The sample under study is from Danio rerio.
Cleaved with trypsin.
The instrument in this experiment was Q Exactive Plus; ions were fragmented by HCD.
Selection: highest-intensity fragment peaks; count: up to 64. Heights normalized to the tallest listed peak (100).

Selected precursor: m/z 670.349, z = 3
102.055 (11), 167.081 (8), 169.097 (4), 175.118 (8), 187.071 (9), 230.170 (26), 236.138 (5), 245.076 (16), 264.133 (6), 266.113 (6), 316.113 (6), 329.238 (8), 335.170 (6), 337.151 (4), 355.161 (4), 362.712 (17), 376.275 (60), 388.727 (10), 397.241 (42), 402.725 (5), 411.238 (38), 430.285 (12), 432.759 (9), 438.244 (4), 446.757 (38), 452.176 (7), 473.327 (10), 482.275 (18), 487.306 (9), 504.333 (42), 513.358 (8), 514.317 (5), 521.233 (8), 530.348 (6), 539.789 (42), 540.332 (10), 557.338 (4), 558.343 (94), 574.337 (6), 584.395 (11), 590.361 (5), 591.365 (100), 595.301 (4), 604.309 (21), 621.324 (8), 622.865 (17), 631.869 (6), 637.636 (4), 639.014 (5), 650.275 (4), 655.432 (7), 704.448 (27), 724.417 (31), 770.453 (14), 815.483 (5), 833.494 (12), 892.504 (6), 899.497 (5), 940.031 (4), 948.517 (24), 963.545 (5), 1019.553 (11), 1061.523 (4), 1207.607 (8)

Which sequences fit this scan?
[+229.1629]-VTQPS[+79.9663]PAADELSQK[+229.1629] (confidence 0.99)

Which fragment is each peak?
- imm E, 102.055
- internal PA, 169.097
- internal AD, 187.071
- whole tag, 230.170
- internal DE, 245.076
- internal ADE, 316.113
- b1+, 329.238
- internal PAAD, 355.161
- y1+, 376.275
- b2+, 430.285
- y2-NH3+, 487.306
- y2+, 504.333
- a3+, 530.348
- b3-H2O+, 540.332
- b3+, 558.343
- y3-NH3+, 574.337
- y3+, 591.365
- y4+, 704.448
- b5-H3PO4+, 724.417
- y5-H2O+, 815.483
- y5+, 833.494
- b7-H3PO4+, 892.504
- y6+, 948.517
- b8-H3PO4+, 963.545
- y7+, 1019.553
- b8+, 1061.523
- b10-H3PO4+, 1207.607

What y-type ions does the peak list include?
y1, y2, y3, y4, y5, y6 and y7.

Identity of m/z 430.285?
It is b2+ at m/z 430.285: the first 2 residues (VT), charge 1+.

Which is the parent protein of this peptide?
BSD domain-containing protein 1 (bsdc1, A2BIJ3), residues 304 to 317.